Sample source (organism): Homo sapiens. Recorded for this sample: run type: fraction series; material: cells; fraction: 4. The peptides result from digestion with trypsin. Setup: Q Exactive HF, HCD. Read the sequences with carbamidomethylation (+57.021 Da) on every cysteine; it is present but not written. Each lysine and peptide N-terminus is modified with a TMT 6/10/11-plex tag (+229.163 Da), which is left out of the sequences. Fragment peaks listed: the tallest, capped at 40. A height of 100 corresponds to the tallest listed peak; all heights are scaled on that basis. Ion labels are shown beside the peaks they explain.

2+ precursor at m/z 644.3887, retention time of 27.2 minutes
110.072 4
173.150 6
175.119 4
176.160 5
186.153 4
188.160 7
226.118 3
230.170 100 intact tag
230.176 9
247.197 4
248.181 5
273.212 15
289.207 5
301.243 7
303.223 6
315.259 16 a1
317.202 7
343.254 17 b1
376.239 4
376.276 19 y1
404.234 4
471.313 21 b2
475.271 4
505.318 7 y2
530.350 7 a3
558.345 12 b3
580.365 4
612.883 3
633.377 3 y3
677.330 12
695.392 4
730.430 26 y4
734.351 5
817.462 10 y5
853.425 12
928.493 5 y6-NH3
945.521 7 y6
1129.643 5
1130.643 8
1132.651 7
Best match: IQSPQEK
Confidence: very high
Formula: C51[13C]8H100N12[15N]2O17
Calculated mass: 1286.7600 Da
Error: +2.2 ppm
Bond coverage: 6 of 6
Protein match: ADP-ribosylation factor-binding protein GGA2 (GGA2, Q9UJY4)
Position in protein: 71-77
Residues the ladder does not order: none